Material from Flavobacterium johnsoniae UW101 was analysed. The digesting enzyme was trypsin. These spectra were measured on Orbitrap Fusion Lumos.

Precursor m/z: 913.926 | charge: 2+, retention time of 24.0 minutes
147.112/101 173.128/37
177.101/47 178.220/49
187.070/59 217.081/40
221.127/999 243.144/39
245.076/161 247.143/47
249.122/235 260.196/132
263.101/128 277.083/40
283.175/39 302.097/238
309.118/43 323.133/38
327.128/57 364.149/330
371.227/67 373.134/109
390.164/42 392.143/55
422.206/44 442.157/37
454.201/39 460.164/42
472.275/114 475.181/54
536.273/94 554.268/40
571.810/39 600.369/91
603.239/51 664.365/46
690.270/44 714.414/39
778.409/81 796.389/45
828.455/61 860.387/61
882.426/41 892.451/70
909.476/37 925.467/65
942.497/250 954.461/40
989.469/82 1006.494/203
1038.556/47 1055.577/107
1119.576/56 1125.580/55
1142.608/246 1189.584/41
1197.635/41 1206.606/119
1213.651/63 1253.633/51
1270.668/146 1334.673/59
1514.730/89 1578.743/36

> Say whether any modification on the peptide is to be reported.
Yes. To report: oxidation on M13.

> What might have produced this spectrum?
  TFDEGASINNNKM[Oxidation]EIK (confidence 0.99)

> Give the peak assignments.
m/z 221.127: a2
m/z 364.149: b3
m/z 942.497: y8-CH4SO
m/z 1142.608: y10-CH4SO
m/z 302.097: internal DEG
m/z 249.122: b2
m/z 1006.494: y8
m/z 245.076: internal DE
m/z 1270.668: y12-CH4SO
m/z 260.196: y2
m/z 263.101: internal FD
m/z 1206.606: y10
m/z 472.275: y4-CH4SO
m/z 373.134: internal DEGA
m/z 1055.577: y9-CH4SO
m/z 147.112: y1
m/z 536.273: y4
m/z 600.369: y5-CH4SO
m/z 1514.730: y14-CH4SO
m/z 989.469: y8-NH3
m/z 778.409: y6
m/z 892.451: y7
m/z 371.227: y3-H2O
m/z 1213.651: y11-CH4SO
m/z 828.455: y7-CH4SO
m/z 187.070: internal EG
m/z 1334.673: y12
m/z 1119.576: y9
m/z 392.143: internal FDE
m/z 475.181: b4-H2O
m/z 603.239: b6-H2O
m/z 664.365: y5
m/z 690.270: b7-H2O
m/z 390.164: internal M[Oxidation]EI
m/z 1189.584: y10-NH3
m/z 217.081: internal DE-CO
m/z 277.083: internal M[Oxidation]E
m/z 243.144: internal NK
m/z 714.414: y6-CH4SO
m/z 1578.743: y14

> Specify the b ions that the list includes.
b2 and b3.

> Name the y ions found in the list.
y1, y2, y4, y5, y6, y7, y8, y9, y10, y12 and y14.

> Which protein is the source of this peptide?
UDP-N-acetylmuramoylalanine--D-glutamate ligase (murD, A5FIY1), residues 239 to 254.

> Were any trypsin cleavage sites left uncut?
1, namely after K12.